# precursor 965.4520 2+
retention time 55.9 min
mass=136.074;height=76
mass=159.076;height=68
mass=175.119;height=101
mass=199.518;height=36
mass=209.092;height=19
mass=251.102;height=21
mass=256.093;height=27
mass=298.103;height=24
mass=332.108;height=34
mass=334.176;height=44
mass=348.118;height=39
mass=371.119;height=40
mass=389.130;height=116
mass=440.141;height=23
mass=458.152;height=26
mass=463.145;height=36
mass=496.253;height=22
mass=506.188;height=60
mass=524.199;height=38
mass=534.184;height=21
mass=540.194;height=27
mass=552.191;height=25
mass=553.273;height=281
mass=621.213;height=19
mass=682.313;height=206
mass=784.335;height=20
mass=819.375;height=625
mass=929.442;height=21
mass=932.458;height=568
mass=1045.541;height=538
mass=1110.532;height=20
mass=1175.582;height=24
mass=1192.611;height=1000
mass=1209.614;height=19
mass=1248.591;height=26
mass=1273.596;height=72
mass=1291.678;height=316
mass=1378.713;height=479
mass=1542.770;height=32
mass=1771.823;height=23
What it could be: {"GTDDYSVFLLHEGSYAR": "confident"}
Modifications: none | Theoretical neutral mass: 1928.8905 Da | Precursor error: -0.5 ppm | Bonds covered: 12 of 16 | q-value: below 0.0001 | Protein match: Metallo-beta-lactamase domain-containing protein 1 (A0A5K4F0M2) | Position in protein: 2-18 | Protein's organism: Schistosoma mansoni | Order not fixed by the main ion series: G1-T2, S14-A16
What each peak is: y1 175.119 | y4 496.253 | y5 553.273 | y6 682.313 | y7 819.375 | y8 932.458 | y9 1045.541 | y10 1192.611 | y11 1291.678 | y12 1378.713 | y15 1771.823 | b2 159.076 | b4 389.130 | b5 552.191 | b11 1248.591 | y10-NH3 1175.582 | b3-H2O 256.093 | b4-H2O 371.119 | b5-H2O 534.184 | b6-H2O 621.213 | a5 524.199 | int YS 251.102 | int TDD 332.108 | int SVF 334.176 | imm Y 136.074

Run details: The sample analysed here came from Schistosoma mansoni. The sample: material: esophageal fragment; time: adult, 45 days after mouse infection. Proteins were digested with trypsin.